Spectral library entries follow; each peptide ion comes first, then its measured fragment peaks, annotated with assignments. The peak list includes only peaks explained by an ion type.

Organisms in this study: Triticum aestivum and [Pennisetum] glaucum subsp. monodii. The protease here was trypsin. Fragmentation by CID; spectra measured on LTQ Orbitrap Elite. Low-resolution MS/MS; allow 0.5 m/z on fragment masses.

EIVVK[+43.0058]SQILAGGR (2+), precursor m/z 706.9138
232.03 = 21 (y2);
289.10 = 12 (y3);
360.12 = 30 (y4);
423.26 = 15 (b4-H2O);
473.28 = 46 (y5);
536.49 = 19 (y10^2+);
585.83 = 26 (y11^2+);
586.53 = 22 (y6);
594.35 = 11 (b5-H2O);
612.36 = 17 (b5);
801.50 = 100 (y8);
802.48 = 24 (y8 isotope);
922.53 = 15 (b8-H2O);
955.50 = 10 (y9-NH3);
972.59 = 29 (y9);
973.62 = 13 (y9 isotope);
1053.65 = 10 (b9);
1071.60 = 16 (y10)
Assignment confidence: probable